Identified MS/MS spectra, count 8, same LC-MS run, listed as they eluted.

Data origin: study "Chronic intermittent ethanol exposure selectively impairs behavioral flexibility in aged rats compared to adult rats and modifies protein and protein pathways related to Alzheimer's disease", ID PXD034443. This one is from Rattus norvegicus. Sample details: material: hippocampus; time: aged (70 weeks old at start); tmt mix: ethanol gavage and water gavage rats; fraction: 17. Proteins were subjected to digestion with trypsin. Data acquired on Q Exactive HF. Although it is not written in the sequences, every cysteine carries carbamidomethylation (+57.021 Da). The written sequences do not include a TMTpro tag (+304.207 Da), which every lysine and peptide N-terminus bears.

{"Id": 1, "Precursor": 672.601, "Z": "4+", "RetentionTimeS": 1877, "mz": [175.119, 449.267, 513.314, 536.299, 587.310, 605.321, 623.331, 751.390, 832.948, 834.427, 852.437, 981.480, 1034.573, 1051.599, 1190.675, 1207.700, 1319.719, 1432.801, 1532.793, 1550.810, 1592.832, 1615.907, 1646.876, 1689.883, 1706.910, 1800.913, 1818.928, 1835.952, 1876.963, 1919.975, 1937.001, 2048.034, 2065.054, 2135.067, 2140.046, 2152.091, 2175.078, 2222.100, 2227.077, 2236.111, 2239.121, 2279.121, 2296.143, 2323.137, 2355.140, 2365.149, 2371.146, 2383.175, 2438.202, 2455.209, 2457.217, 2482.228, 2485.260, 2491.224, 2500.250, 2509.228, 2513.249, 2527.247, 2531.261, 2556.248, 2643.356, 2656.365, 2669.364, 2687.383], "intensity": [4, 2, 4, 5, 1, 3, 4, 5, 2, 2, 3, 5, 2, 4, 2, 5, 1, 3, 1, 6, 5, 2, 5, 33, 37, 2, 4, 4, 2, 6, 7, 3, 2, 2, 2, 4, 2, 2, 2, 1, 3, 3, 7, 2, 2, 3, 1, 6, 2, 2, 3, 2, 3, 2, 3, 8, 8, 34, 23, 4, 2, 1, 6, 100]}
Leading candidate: SGSSQTEPCLERPSPTRPLQR, 0.99
Matched intensity: 68% | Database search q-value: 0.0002 | Residues the ladder does not order: P8-E11, P13-R17, P18-Q20
Peak labels: 2687.383 = precursor; 1706.910 = y14; 1689.883 = y14-NH3; 2513.249 = b20; 2296.143 = y20; 1937.001 = y16; 1919.975 = y16-NH3; 981.480 = b7; 1207.700 = y10; 536.299 = b3; 1592.832 = y13-NH3; 751.390 = b5; 175.119 = y1; 623.331 = b4; 1818.928 = y15-NH3; 1835.952 = y15; 1051.599 = y9; 2152.091 = y18; 513.314 = y4; 2279.121 = y20-NH3; 2485.260 = a20; 2048.034 = y17-NH3; 605.321 = b4-H2O; 1432.801 = y12-NH3; 852.437 = b6; 2239.121 = y19; 1190.675 = y10-NH3; 2135.067 = y18-NH3; 834.427 = b6-H2O; 2175.078 = b17; 1034.573 = y9-NH3; 2065.054 = y17; 2222.100 = y19-NH3; 449.267 = b2; 1319.719 = y11-NH3

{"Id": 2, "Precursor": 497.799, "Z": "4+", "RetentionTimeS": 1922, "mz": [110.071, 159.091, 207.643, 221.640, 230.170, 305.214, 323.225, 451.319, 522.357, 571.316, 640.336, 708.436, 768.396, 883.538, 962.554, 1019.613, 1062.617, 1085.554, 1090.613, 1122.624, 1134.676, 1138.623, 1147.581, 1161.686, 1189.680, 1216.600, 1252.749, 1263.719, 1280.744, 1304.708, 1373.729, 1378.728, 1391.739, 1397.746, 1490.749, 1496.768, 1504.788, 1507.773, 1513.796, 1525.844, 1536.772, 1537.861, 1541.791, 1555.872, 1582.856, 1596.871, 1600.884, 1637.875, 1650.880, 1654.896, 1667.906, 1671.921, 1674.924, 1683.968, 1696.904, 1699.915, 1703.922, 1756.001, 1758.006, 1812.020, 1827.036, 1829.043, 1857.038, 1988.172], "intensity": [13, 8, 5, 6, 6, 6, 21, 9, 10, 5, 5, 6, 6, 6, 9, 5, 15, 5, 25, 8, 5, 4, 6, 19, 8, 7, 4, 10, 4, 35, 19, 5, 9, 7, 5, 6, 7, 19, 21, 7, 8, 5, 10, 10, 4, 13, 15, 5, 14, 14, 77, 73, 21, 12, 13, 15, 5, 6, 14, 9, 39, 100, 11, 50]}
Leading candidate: KEREEWAK, 0.90
Matched intensity: 14% | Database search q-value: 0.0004 | Residues the ladder does not order: K1-E2, R3-E5
Peak labels: 1988.172 = precursor; 1263.719 = b5-NH3; 522.357 = y2; 451.319 = y1; 1122.624 = y6; 159.091 = imm(W); 708.436 = y3; 305.214 = whole tag; 1537.861 = b7; 1134.676 = b4-NH3; 1252.749 = a5; 1280.744 = b5

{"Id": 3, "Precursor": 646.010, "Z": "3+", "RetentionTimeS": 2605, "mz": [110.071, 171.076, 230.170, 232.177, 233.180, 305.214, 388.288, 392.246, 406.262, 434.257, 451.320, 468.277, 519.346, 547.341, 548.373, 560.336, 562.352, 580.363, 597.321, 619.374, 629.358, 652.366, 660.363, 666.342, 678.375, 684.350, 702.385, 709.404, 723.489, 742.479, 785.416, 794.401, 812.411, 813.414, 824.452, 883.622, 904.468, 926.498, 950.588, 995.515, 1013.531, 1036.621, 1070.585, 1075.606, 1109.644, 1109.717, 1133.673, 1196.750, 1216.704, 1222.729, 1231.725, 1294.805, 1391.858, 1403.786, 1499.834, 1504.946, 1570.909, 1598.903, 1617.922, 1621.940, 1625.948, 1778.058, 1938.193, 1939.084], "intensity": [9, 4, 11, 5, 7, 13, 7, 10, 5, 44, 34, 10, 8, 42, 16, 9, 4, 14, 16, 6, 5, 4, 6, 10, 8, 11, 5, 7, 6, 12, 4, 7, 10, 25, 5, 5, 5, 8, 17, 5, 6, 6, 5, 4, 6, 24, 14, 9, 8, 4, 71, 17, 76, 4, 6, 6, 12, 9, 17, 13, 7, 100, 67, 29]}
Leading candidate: YESQLSTNEEK, 0.90
Matched intensity: 14% | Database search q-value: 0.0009 | Residues the ladder does not order: L5-N8
Peak labels: 451.320 = y1; 597.321 = b2; 580.363 = y2; 305.214 = whole tag; 684.350 = b3; 812.411 = b4; 468.277 = b1; 666.342 = b3-H2O; 709.404 = y3; 794.401 = b4-H2O; 562.352 = y2-H2O

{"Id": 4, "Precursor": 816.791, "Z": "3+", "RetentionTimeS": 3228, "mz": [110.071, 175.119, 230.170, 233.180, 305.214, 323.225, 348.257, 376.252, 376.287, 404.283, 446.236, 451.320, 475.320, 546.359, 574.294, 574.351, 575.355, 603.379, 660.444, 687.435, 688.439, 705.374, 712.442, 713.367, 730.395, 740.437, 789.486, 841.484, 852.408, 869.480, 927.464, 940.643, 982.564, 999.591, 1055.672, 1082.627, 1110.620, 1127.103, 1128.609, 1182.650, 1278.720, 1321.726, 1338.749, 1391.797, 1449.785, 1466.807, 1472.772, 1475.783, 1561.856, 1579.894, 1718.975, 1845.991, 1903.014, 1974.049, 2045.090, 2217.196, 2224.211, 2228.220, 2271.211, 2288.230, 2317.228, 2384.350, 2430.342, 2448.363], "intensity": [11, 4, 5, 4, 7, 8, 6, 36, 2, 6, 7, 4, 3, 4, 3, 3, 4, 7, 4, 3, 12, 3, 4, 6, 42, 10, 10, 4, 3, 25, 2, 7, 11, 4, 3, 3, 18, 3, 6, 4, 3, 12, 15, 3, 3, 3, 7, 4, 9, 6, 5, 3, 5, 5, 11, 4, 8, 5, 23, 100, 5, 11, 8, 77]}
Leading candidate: VAAGHELQPLAIVDQRPSSR, 0.99
Matched intensity: 51% | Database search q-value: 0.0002 | Residues the ladder does not order: P9-L10, I12-D14, Q15-R16, P17-S19
Peak labels: 2448.363 = precursor; 730.395 = y6; 869.480 = b6; 1110.620 = b8; 1338.749 = y12; 1321.726 = y12-NH3; 110.071 = imm(H); 982.564 = b7; 2045.090 = y19; 740.437 = b5; 305.214 = whole tag; 603.379 = b4; 446.236 = y4; 713.367 = y6-NH3; 1579.894 = y14; 1128.609 = y10; 404.283 = b1; 1974.049 = y18; 1718.975 = b14; 1903.014 = y17; 712.442 = a5; 175.119 = y1; 841.484 = a6; 546.359 = b3; 1449.785 = y13-NH3; 1391.797 = b11; 1466.807 = y13; 1845.991 = y16; 1082.627 = a8; 475.320 = b2; 376.287 = a1; 927.464 = y8-NH3

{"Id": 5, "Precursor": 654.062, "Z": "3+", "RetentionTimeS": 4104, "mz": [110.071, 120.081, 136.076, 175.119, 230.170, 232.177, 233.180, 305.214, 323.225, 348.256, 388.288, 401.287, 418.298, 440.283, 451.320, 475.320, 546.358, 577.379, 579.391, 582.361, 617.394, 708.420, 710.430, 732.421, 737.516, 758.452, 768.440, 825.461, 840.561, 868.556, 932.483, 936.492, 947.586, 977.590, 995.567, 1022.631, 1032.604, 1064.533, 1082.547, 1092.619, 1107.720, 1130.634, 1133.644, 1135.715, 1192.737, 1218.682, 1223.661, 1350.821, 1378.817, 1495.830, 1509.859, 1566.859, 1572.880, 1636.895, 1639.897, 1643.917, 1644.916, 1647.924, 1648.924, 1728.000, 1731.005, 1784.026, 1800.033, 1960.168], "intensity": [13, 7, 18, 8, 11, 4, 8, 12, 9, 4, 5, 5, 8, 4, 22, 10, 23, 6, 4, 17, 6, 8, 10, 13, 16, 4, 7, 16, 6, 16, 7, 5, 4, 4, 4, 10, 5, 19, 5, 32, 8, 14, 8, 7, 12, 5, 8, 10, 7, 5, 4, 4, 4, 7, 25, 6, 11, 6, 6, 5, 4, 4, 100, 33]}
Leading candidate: KMPGLGWMK, 0.99
Matched intensity: 35% | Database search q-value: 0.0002 | Residues the ladder does not order: none
Peak labels: 1960.168 = precursor; 1092.619 = y7; 451.320 = y1; 582.361 = y2; 825.461 = y4; 868.556 = b2; 737.516 = b1; 1192.737 = b6; 305.214 = whole tag; 1022.631 = b4; 1350.821 = a7; 1107.720 = a5; 1223.661 = y8; 1378.817 = b7; 768.440 = y3; 1135.715 = b5; 840.561 = a2; 995.567 = y6; 1509.859 = b8

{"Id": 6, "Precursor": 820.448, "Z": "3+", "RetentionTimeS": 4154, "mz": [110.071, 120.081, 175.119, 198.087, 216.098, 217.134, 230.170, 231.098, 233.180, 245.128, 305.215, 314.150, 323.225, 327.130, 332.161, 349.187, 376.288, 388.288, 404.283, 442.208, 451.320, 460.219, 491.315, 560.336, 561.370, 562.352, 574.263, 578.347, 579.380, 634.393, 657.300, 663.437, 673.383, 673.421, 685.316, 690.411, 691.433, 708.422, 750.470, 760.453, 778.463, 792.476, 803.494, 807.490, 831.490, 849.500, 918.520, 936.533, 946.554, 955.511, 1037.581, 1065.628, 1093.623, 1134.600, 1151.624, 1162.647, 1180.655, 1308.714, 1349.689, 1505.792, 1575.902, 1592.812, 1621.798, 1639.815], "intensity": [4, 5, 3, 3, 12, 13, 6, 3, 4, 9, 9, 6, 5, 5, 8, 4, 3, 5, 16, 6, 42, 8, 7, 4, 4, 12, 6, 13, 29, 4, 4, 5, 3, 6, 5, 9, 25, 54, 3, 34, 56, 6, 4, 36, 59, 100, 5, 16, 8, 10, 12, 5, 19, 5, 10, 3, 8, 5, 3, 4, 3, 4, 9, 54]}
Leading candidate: VSSLSAPFSQNTEVEQK, 0.99
Matched intensity: 83% | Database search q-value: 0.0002 | Residues the ladder does not order: none
Peak labels: 849.500 = b6; 831.490 = b6-H2O; 778.463 = b5; 708.422 = y3; 451.320 = y1; 807.490 = y4; 760.453 = b5-H2O; 579.380 = y2; 691.433 = b4; 1093.623 = b8; 404.283 = b1; 936.533 = y5; 578.347 = b3; 217.134 = int PF-CO; 216.098 = int SQ; 562.352 = y2-NH3; 1037.581 = y6; 1151.624 = y7; 690.411 = y3-H2O; 305.215 = whole tag; 245.128 = int PF; 1180.655 = b9; 332.161 = int PFS; 946.554 = b7; 460.219 = int PFSQ; 491.315 = b2; 314.150 = int PFS-H2O; 574.263 = int PFSQN; 673.421 = b4-H2O; 663.437 = a4; 1065.628 = a8; 918.520 = y5-H2O; 1308.714 = b10; 1134.600 = y7-NH3; 120.081 = imm(F); 560.336 = b3-H2O; 1505.792 = b12-H2O; 561.370 = y2-H2O; 1592.812 = y11-H2O; 1162.647 = b9-H2O; 750.470 = a5; 1349.689 = y9-NH3; 376.288 = a1; 231.098 = int TE; 198.087 = int SQ-H2O

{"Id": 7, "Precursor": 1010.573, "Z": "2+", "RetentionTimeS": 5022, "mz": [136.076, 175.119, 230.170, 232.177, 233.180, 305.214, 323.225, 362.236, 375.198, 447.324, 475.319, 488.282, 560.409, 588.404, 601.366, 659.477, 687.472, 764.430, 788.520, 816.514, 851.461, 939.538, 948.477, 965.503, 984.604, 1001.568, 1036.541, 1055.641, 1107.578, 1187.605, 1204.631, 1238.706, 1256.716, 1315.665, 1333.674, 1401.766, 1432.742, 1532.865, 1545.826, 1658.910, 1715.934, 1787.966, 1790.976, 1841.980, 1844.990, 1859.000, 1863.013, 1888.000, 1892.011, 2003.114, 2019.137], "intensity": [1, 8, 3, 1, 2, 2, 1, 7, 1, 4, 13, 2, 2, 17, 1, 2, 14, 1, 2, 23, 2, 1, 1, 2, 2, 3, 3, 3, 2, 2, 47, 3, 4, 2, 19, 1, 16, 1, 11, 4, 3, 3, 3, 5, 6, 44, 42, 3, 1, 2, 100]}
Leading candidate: GLLVEPAANSYLLAER, 0.99
Matched intensity: 51% | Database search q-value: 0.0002 | Residues the ladder does not order: A14-E15
Peak labels: 1204.631 = y11; 816.514 = b5; 1333.674 = y12; 588.404 = b3; 1432.742 = y13; 687.472 = b4; 475.319 = b2; 1545.826 = y14; 175.119 = y1; 362.236 = b1; 447.324 = a2; 1658.910 = y15; 1256.716 = b10; 1001.568 = precursor-H2O++; 1055.641 = b8; 1036.541 = y9; 1238.706 = b10-H2O; 965.503 = y8; 560.409 = a3; 305.214 = whole tag; 1187.605 = y11-NH3; 1107.578 = y10; 851.461 = y7; 984.604 = b7; 659.477 = a4; 788.520 = a5; 1315.665 = y12-H2O; 488.282 = y4; 764.430 = y6; 136.076 = imm(Y); 375.198 = y3; 601.366 = y5; 948.477 = y8-NH3; 1401.766 = b11-H2O; 1532.865 = b12

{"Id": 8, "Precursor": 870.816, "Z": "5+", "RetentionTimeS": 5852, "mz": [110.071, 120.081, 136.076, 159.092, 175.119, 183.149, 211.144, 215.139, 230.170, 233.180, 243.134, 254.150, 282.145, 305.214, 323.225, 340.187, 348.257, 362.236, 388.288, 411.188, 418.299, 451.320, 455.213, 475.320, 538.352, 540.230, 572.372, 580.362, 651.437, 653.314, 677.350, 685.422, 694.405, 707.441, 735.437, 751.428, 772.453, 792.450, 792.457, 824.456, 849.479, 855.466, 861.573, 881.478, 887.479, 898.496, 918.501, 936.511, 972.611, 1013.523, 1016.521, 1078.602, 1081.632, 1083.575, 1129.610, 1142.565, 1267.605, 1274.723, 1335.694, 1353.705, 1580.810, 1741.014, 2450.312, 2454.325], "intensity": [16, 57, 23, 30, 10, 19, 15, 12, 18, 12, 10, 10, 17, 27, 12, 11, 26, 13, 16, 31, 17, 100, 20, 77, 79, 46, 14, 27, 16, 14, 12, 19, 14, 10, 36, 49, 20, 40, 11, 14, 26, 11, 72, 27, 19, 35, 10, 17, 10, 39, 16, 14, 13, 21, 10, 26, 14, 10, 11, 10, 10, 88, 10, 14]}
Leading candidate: GLPYGGSCGGGIDGGGSSVTTSGEFSNDITELEDSFSK, 0.90
Matched intensity: 38% | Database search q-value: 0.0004 | Residues the ladder does not order: C8-G11, I12-E31
Peak labels: 451.320 = y1; 538.352 = y2; 475.320 = b2; 120.081 = imm(F); 735.437 = b4; 305.214 = whole tag; 849.479 = b6; 136.076 = imm(Y); 772.453 = y4; 887.479 = y5; 685.422 = y3; 936.511 = b7; 1016.521 = y6; 572.372 = b3; 1267.605 = b11; 362.236 = b1; 792.457 = b5; 918.501 = b7-H2O; 707.441 = a4; 1129.610 = y7